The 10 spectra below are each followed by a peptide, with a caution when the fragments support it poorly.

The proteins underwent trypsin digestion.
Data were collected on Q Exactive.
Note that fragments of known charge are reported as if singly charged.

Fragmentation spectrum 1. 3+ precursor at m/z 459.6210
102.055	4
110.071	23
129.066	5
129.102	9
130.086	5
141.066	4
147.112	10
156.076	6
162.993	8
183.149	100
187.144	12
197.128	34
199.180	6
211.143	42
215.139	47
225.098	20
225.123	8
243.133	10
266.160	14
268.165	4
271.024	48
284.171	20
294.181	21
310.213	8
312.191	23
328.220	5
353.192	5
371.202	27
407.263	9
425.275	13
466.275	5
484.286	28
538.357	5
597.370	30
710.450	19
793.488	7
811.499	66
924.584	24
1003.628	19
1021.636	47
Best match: LTIIPLRHVDAK at M+1 - 50%
Precursor neutral mass: 1375.841 Da (M+1 peak)
Assigned peaks: 110.071: immonium H, 129.102: y1-H2O, 130.086: y1-NH3, 147.112: y1, 187.144: a2, 197.128: b2-H2O, 215.139: b2, 310.213: b3-H2O, 328.220: b3, 538.357: b5

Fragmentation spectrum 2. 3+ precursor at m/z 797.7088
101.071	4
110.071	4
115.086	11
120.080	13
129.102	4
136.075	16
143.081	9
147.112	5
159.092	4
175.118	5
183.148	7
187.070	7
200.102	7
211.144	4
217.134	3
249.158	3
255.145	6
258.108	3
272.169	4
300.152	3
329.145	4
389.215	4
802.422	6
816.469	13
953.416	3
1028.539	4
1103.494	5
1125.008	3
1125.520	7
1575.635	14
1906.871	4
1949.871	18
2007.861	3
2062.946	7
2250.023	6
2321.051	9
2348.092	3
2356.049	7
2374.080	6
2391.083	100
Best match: AAGELGFMGLYTNPDFGGLGLPR with a calcium ion in place of two protons (+37.947 Da); the site is not settled - 40%
Precursor neutral mass: 2390.105 Da
Assigned peaks: 115.086: a2, 120.080: immonium F, 136.075: immonium Y, 143.081: b2, 175.118: y1, 200.102: b3, 255.145: y2-NH3, 258.108: internal AGE, 272.169: y2, 300.152: internal GEL, 329.145: b4, 816.469: y8, 1125.008: y21²⁺, 1575.635: b15, 1949.871: y18, 2062.946: y19, 2391.083: p

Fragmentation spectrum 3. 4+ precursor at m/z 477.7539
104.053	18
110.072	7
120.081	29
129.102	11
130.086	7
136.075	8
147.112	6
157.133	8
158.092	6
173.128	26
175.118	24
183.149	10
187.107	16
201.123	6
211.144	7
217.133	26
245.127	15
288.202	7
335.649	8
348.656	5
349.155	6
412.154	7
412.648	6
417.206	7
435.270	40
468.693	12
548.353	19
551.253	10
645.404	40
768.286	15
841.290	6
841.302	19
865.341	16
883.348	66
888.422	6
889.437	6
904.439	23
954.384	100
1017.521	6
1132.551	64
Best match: PFVTHHNALDMPLFLR - 99%
Chemical formula: C89H134N24O21S
Precursor neutral mass: 1906.986 Da
Assigned peaks: 104.053: immonium M, 110.072: immonium H, 120.081: immonium F, 158.092: y1-NH3, 173.128: internal VT-CO, 175.118: y1, 183.149: internal PL-CO, 201.123: internal VT, 211.144: internal PL, 217.133: a2, 245.127: b2, 288.202: y2, 417.206: b7²⁺, 435.270: y3, 548.353: y4, 645.404: y5, 904.439: b8, 1017.521: b9, 1132.551: b10

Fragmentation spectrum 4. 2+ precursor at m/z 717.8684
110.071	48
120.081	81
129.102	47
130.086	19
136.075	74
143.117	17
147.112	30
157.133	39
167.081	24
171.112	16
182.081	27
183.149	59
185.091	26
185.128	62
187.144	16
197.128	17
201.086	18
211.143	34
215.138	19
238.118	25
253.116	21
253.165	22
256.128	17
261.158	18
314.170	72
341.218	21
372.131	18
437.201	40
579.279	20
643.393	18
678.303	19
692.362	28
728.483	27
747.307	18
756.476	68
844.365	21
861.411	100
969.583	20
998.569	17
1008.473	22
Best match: IAELFPNC(+57.02)ITEK - 85%
Chemical formula: C64H103N15O20S
Precursor neutral mass: 1433.722 Da
Assigned peaks: 120.081: immonium F, 129.102: y1-H2O, 130.086: y1-NH3, 147.112: y1, 157.133: a2, 185.128: b2, 314.170: b3, 372.131: internal PNC(+57.02), 861.411: y7, 1008.473: y8

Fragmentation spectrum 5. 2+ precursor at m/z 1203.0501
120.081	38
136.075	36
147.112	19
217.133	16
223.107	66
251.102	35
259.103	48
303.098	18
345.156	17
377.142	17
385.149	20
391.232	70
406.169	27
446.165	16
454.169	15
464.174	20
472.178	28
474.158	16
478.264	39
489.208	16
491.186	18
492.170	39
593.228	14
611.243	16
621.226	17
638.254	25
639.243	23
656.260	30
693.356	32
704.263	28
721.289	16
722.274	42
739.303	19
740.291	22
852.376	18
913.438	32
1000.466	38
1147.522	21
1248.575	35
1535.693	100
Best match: SYSGNFTIGTETFSGYTNSPFK - 99%
Chemical formula: C109H153N25O37
Precursor neutral mass: 2404.086 Da
Assigned peaks: 120.081: immonium F, 136.075: immonium Y, 147.112: y1, 223.107: a2, 251.102: b2, 259.103: internal SGN, 377.142: b4-H2O, 391.232: y3, 406.169: internal SGNF, 478.264: y4, 491.186: b5-H2O, 492.170: b5-NH3, 638.254: b6-H2O, 639.243: b6-NH3, 656.260: b6, 693.356: y6, 739.303: b7-H2O, 740.291: b7-NH3, 913.438: y8, 1000.466: y9, 1248.575: y11, 1535.693: y14

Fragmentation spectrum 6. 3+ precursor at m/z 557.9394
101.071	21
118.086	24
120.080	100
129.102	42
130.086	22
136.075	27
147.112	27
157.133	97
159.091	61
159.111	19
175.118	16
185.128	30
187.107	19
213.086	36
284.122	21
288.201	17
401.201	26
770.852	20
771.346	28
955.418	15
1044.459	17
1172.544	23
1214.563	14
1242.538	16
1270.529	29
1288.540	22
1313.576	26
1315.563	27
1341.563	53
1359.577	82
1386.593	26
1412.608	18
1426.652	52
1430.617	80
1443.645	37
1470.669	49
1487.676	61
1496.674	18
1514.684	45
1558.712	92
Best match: LAWEFATLLNQEAK with a calcium ion in place of two protons (+37.947 Da) (unlocalised) - 35%
Precursor neutral mass: 1670.796 Da
Assigned peaks: 101.071: immonium Q, 120.080: immonium F, 129.102: y1-H2O, 130.086: y1-NH3, 147.112: y1, 157.133: a2, 159.091: immonium W, 185.128: b2, 770.852: y13-H2O²⁺, 771.346: y13-NH3²⁺, 1487.676: y12, 1558.712: y13

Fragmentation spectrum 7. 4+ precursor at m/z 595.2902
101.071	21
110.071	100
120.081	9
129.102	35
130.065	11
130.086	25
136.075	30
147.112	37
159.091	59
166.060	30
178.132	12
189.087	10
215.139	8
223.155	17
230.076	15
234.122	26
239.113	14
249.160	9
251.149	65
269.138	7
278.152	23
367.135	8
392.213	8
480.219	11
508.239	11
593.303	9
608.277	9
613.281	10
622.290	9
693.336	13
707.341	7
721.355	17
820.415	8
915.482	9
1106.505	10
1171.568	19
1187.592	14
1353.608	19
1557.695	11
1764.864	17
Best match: LHGGDLQVWQHTSATTHTEMK at M+1 - 99%
Chemical formula: C102H157N31O33S
Precursor neutral mass: 2377.132 Da (M+1 peak)
Assigned peaks: 101.071: immonium Q, 110.071: immonium H, 129.102: y1-H2O, 130.086: y1-NH3, 147.112: y1, 159.091: immonium W, 189.087: internal TS, 223.155: a2, 230.076: internal GGD, 239.113: internal HT, 251.149: b2, 278.152: y2, 367.135: internal HGGD, 480.219: b5, 508.239: y4, 593.303: b6, 613.281: y11-H2O²⁺, 622.290: y11²⁺, 721.355: b7, 820.415: b8, 1106.505: y10, 1353.608: y12-H2O, 1557.695: y13

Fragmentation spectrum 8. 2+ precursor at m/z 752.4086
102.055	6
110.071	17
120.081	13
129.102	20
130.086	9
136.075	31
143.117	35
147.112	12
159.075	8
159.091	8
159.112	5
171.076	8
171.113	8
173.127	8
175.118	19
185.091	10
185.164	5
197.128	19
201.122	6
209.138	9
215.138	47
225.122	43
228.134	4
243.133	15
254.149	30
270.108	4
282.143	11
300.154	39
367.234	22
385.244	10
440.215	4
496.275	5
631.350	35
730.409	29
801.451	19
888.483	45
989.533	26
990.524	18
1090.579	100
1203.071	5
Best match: ELGITTSAVSQQIR at M+1 - 90%
Chemical formula: C63H111N19O23
Precursor neutral mass: 1502.803 Da (M+1 peak)
Assigned peaks: 102.055: a1, 143.117: internal LG-CO, 159.075: internal SA, 171.113: internal LG, 175.118: y1, 215.138: a2, 225.122: b2-H2O, 243.133: b2, 282.143: b3-H2O, 300.154: b3, 385.244: internal LGIT, 496.275: b5-H2O, 631.350: y5, 730.409: y6, 801.451: y7, 888.483: y8, 989.533: y9, 1090.579: y10

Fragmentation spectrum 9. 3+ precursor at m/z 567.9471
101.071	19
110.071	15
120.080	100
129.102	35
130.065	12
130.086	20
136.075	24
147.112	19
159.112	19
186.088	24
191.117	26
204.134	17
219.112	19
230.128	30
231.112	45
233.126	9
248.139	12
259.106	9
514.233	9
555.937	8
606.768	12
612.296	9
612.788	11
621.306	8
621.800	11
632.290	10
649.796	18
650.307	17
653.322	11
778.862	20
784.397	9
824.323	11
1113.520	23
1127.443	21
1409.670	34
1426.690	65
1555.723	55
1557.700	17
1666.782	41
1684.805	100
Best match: QFGQAIGEFQLIQGK with a calcium ion in place of two protons (+37.947 Da); the site is not settled - 40%
Precursor neutral mass: 1700.819 Da
Assigned peaks: 101.071: a1, 120.080: immonium F, 129.102: y1-H2O, 130.086: y1-NH3, 147.112: y1, 186.088: internal GQ, 204.134: y2, 248.139: a2, 259.106: b2-NH3, 514.233: b5-H2O, 612.296: y11-H2O²⁺, 612.788: y11-NH3²⁺, 621.306: y11²⁺, 778.862: y14-NH3²⁺, 1127.443: b10-NH3, 1409.670: y13-NH3, 1426.690: y13, 1555.723: b14

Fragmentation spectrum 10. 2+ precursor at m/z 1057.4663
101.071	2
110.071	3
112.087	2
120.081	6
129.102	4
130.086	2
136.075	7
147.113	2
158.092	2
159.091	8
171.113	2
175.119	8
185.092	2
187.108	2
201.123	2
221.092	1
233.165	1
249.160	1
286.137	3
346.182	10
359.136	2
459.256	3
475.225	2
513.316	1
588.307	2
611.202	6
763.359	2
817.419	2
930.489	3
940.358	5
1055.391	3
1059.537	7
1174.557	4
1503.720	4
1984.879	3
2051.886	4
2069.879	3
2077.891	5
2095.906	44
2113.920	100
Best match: ETWGDLTDDEITQLEGNR, carrying a sodium ion in place of a proton (+21.982 Da) at an undetermined site - 90%
Precursor neutral mass: 2112.918 Da
Assigned peaks: 101.071: immonium Q, 112.087: immonium R-NH3, 158.092: y1-NH3, 159.091: immonium W, 175.119: y1, 346.182: y3, 475.225: y4, 588.307: y5, 611.202: b5, 817.419: y7, 930.489: y8, 940.358: b8, 1055.391: b9, 1059.537: y9, 1174.557: y10, 1503.720: y13, 1984.879: y17, 2113.920: p